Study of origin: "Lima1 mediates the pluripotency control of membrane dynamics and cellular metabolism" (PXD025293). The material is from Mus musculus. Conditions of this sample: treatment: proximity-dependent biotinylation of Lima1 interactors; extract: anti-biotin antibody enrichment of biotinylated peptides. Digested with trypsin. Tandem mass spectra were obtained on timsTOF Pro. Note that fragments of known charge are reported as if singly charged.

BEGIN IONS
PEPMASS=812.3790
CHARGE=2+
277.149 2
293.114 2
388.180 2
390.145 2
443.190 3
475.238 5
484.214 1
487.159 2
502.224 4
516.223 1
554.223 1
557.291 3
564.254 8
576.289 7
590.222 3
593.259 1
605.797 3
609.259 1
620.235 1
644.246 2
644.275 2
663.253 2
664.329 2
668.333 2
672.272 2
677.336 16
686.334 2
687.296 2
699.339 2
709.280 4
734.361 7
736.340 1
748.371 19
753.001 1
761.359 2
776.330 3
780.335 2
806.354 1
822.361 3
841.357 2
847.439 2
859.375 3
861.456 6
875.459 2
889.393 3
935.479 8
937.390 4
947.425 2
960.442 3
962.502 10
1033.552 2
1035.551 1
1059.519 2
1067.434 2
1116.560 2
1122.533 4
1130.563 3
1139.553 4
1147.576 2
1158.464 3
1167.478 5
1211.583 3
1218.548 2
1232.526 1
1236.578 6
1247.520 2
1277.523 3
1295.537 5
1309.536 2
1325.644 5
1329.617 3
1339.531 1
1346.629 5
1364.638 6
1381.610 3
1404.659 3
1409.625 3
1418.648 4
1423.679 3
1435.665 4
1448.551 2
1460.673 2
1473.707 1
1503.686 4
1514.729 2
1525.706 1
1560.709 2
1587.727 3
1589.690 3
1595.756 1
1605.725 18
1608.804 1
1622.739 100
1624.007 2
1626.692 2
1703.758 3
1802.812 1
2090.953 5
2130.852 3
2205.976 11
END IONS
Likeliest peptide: TSAQNC[+57.0215]TLATTWNR (high)
Modified residues: carbamidomethylation on C6; Share of listed intensity explained: 24%; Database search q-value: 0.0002; From protein: Large ribosomal subunit protein mL37 (Mrpl37, Q921S7); Residues: 202-215; Neutral mass: 1622.743 Da; Residues whose order the peaks leave open: T1-S2, W12-R14
Fragment matches: {"y6": 748.37, "y5": 677.34, "y8": 962.50, "y4": 576.29, "y7": 861.46, "y10": 1236.58, "y11": 1364.64, "y11-H2O": 1346.63, "y3": 475.24, "b5": 502.22, "y12": 1435.67, "y12-NH3": 1418.65, "y9": 1122.53, "b6-H2O": 644.25, "b4": 388.18, "b9": 947.43, "b5-H2O": 484.21}